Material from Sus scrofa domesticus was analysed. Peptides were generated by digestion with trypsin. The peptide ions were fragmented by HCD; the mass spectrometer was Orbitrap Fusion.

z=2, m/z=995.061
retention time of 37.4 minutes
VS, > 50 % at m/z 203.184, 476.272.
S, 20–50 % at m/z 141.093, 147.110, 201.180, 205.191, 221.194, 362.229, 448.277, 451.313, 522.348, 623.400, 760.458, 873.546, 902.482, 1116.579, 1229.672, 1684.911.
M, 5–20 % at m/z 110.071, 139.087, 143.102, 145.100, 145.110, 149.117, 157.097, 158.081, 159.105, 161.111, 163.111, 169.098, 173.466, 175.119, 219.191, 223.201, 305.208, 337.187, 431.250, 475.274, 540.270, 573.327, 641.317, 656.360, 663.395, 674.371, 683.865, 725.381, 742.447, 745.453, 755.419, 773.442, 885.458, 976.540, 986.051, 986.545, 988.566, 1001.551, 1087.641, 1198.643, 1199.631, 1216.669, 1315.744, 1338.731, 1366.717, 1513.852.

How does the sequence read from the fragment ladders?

Charge 2+ and m/z 995.061 put the neutral mass of the precursor at 1988.107 Da.

From a start of water plus a proton (19.018), the y ions read from the C-terminal end:
y1 451.313: +432.295 = K(+304.21)
y2 522.348: +71.035 = A
y3 623.400: +101.052 = T
y4 760.458: +137.058 = H
y5 873.546: +113.088 = L/I
y6 988.566: +115.020 = D
y7 1087.641: +99.075 = V
y8 1216.669: +129.028 = E
y9 1315.744: +99.075 = V
y11 1513.852: +198.108 = a gap that may be P + T (this step gives no order)
Last y ion to MH+: 475.26 = a gap that may be G + N, after taking off the terminal +304.21 (this step gives no order)

b ladder (N-terminus first), start = proton (1.007):
b1 362.229: +361.222 = G with the terminal +304.21
b2 476.272: +114.043 = N
b3 573.327: +97.055 = P
b4 674.371: +101.044 = T
b5 773.442: +99.071 = V
b6 902.482: +129.040 = E
b7 1001.551: +99.069 = V
b8 1116.579: +115.028 = D
b9 1229.672: +113.093 = L/I
b10 1366.717: +137.045 = H
Mass difference, last b ion to MH+ minus H2O: 604.39 = a gap, not read here

We match the spectrum to [+304.2054]-GNPTVEVDLHTAK[+304.2054], calculated mass 1988.115 Da. Telling L from I takes more than these masses.

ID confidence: 99%
Annotation: b2 (476.272), y1 (451.313), b1 (362.229), b8 (1116.579), y3 (623.400), b6 (902.482), y5 (873.546), y2 (522.348), a2 (448.277), y4 (760.458), b9 (1229.672), H immonium (110.071), b5 (773.442), tag ion (305.208), y11 (1513.852), b4 (674.371), b7 (1001.551), y6 (988.566), p-NH3²⁺ (986.545), b11-H2O²⁺ (725.381), y8 (1216.669), y7 (1087.641), p-H2O²⁺ (986.051), b3 (573.327), b10 (1366.717), b10²⁺ (683.865), b5-H2O (755.419), b4-H2O (656.360), y9 (1315.744), y8-H2O (1198.643), y4-H2O (742.447), y8-NH3 (1199.631), a10 (1338.731), b6-NH3 (885.458)